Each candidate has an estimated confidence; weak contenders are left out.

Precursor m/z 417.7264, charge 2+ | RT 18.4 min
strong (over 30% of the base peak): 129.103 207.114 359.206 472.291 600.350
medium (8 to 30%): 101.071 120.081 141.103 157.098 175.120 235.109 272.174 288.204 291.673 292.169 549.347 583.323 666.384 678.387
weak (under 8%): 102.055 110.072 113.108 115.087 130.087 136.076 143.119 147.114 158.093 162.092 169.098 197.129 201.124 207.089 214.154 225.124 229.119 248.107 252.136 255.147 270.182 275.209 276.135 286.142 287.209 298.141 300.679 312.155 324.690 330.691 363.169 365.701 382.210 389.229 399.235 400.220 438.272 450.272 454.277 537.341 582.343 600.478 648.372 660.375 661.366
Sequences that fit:
1. SFQISPR (strong, 90%)
Modifications: none; Formula: C37H59N11O11; Backbone bonds with an ion: 5 of 6; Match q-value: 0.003; Source protein: Glutamine synthetase (C3Y92_17390, A0A4P6HRP6); Order not shown by the fragments: S1-F2
Peak labels: 175.120 y1+ | 272.174 y2+ | 359.206 y3+ | 472.291 y4+ | 600.350 y5+ | 300.679 y5++ | 235.109 b2+ | 363.169 b3+ | 158.093 y1-NH3+ | 255.147 y2-NH3+ | 454.277 y4-H2O+ | 582.343 y5-H2O+ | 583.323 y5-NH3+ | 291.673 y5-H2O++ | 292.169 y5-NH3++ | 365.701 y6-NH3++ | 207.114 a2+ | 201.124 internal IS | 276.135 internal FQ | 101.071 Q immonium | 120.081 F immonium

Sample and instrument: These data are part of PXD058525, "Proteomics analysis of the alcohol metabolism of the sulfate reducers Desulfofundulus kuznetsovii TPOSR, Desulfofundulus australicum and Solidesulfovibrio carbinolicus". The sample: material: cells; genotype: wild type; treatment: electron donor: methanol; dose: 20 mM; medium: sulfate basal medium with cobalt and vitamin B12; time: mid-exponential phase. Proteins were cut into peptides with trypsin. MS/MS on Orbitrap Exploris 480, fragmentation by HCD.